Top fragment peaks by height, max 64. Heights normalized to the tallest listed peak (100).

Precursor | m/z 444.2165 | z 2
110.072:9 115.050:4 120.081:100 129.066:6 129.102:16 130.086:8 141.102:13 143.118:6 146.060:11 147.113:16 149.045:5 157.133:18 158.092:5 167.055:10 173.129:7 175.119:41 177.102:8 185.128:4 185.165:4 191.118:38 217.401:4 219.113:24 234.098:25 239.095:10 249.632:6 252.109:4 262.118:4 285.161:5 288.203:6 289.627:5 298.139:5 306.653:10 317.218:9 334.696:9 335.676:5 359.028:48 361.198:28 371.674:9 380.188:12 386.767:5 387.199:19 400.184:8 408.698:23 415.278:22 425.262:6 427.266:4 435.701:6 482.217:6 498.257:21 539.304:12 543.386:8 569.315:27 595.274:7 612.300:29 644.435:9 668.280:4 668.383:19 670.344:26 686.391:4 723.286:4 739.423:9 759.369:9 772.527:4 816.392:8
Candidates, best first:
  AGFNHWR (prob. 99%)
Elemental formula: C41H54N14O9; Precursor error: -1.5 ppm; Explained intensity: 39%; Cleavages seen: 6 of 6; Protein match: NADH:ubiquinone oxidoreductase, NDUFS4/18 kDa subunit (A0A0F7SJN4); Position in protein: 103-109; Measured neutral mass: 886.418 Da
Peaks accounted for:
110.072 Imm-H
120.081 Imm-F
129.066 b2
158.092 y1-NH3
175.119 y1
298.139 y4-NH3^2+
306.653 y4^2+
361.198 y2
371.674 y5-NH3^2+
380.188 y5^2+
400.184 y6-NH3^2+
408.698 y6^2+
435.701 p-NH3^2+
498.257 y3
595.274 y4-NH3
612.300 y4
759.369 y5
816.392 y6

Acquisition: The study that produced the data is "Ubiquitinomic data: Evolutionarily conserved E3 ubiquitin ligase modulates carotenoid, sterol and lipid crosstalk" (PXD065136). The sample material stems from Phaffia rhodozyma. The enzyme used for digestion was trypsin. Setup: Q Exactive HF-X, HCD.